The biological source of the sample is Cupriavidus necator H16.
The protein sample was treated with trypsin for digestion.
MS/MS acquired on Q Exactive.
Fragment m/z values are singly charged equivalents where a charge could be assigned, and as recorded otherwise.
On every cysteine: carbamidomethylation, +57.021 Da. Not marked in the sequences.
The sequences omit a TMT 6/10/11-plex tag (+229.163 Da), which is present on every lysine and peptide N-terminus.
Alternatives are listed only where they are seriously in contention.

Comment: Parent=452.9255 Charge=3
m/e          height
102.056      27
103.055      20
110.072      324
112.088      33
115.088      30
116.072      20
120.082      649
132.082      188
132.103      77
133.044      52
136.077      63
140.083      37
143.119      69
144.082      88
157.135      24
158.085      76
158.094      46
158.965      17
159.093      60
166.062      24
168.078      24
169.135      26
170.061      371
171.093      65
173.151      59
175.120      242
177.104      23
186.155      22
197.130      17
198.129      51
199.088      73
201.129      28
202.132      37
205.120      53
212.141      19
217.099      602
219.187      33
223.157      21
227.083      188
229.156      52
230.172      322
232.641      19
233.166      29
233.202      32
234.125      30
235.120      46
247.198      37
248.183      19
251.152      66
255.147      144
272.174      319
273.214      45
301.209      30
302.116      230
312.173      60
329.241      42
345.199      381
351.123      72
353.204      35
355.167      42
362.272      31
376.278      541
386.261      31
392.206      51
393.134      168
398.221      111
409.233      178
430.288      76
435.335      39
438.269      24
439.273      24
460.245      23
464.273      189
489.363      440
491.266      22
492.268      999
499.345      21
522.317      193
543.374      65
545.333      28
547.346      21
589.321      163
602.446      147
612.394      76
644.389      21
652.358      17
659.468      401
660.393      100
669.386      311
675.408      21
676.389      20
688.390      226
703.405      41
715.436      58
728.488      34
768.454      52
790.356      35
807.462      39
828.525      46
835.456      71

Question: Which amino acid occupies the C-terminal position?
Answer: Arginine, symbol R.

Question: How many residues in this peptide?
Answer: It contains 9 residues.

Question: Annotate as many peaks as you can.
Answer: y1 at 175.120; y2 at 272.174; y3 at 409.233; y3^2+ at 205.120; y4 at 522.317; y5 at 669.386; y6 at 768.454; b1 at 345.199; b2 at 492.268; b3 at 589.321; b4 at 688.390; b5 at 835.456; y1-NH3 at 158.094; y2-NH3 at 255.147; y3-NH3 at 392.206; y5-NH3 at 652.358; a2 at 464.273; a4 at 660.393; a5 at 807.462; int. PV-CO at 169.135; int. PV at 197.130; int. LH-CO at 223.157; int. HP at 235.120; int. LH at 251.152; int. FLH at 398.221; int. FPVF at 491.266; imm H at 110.072; imm R-NH3 at 112.088; imm F at 120.082; tag ion at 230.172

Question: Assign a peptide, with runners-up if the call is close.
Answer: DFPVFLHPR - confident

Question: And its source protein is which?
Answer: Multifunctional CCA protein (cca, Q0KF16), residues 45 to 53.

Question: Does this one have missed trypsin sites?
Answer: None.